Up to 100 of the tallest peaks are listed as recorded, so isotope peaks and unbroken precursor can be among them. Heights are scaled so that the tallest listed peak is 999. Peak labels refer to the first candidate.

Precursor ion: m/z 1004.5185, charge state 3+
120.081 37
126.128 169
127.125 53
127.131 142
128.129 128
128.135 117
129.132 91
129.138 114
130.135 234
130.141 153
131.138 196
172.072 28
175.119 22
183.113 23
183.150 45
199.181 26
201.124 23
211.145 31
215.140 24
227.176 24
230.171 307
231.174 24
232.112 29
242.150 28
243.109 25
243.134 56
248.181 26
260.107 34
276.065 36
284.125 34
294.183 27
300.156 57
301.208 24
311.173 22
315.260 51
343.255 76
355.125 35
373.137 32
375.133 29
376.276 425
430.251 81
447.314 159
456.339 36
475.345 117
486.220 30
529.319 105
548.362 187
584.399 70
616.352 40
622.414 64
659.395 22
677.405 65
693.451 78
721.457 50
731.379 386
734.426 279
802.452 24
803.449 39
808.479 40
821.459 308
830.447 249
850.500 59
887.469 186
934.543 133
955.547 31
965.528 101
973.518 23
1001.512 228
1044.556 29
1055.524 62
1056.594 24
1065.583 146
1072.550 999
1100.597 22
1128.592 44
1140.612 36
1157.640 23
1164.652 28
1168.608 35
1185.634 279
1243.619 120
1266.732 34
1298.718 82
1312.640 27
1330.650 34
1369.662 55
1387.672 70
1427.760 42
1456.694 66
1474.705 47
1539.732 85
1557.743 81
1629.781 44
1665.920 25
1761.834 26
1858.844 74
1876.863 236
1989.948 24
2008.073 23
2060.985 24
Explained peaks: reporter (126.128); reporter (127.125); reporter (127.131); reporter (128.129); reporter (128.135); reporter (129.132); reporter (129.138); reporter (130.135); reporter (130.141); reporter (131.138); GN internal (172.072); LS-18 internal (183.113); IL-28 internal (199.181); LS internal (201.124); LE-28 internal (215.140); IL internal (227.176); intact tag (230.171); intact tag 13C (231.174); C[Carbamidomethyl]V-28 internal (232.112); GNA internal (243.109); LE internal (243.134); C[Carbamidomethyl]V internal (260.107); DC[Carbamidomethyl] internal (276.065); LEG internal (300.156); b1 (301.208); EGAD internal (373.137); DC[Carbamidomethyl]V internal (375.133); y1 (376.276); b2 (430.251); y2 (447.314); b3 (529.319); y3 (548.362); b4 (616.352); y4-18 (659.395); y4 (677.405); b5 (731.379); y5 (734.426); a6 (802.452); y6-18 (803.449); y6 (821.459); b6 (830.447); b7 (887.469); y7 (934.543); a8 (973.518); b8 (1001.512); a9 (1044.556); b9-17 (1055.524); b9 (1072.550); a10 (1157.640); b10-17 (1168.608); b10 (1185.634); b11 (1298.718); b12 (1427.760)
Possible identities:
1) [TMT6plex]-AEVSDVGNAILEGADC[Carbamidomethyl]VM[Oxidation]LSGETAK[TMT6plex] isolated at M+1: highly likely, 90%
Modifications: a TMT 6/10/11-plex tag on the N-terminus, carbamidomethylation on C16, oxidation on M18 and a TMT 6/10/11-plex tag on K25; Calculated monoisotopic mass: 3009.5040 Da; Cleavages seen: 19 of 24; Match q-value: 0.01; Stretches of unproven order: G13-M18

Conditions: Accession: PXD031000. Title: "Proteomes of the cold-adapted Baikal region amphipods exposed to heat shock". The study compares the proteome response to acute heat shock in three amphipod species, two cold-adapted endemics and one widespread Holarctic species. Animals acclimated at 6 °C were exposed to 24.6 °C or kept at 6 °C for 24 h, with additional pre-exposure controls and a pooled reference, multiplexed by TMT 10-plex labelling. Sample details: organism: Eulimnogammarus verrucosus; material: whole body; mixed conditions: heat shock (24.6 °C, 24 h), control 6 °C before and after exposition, pooled reference. Proteins were proteolysed with trypsin. Instrument: Q Exactive. The peak lists were processed by MaxQuant, which moves fragments of known charge to their 1+ m/z.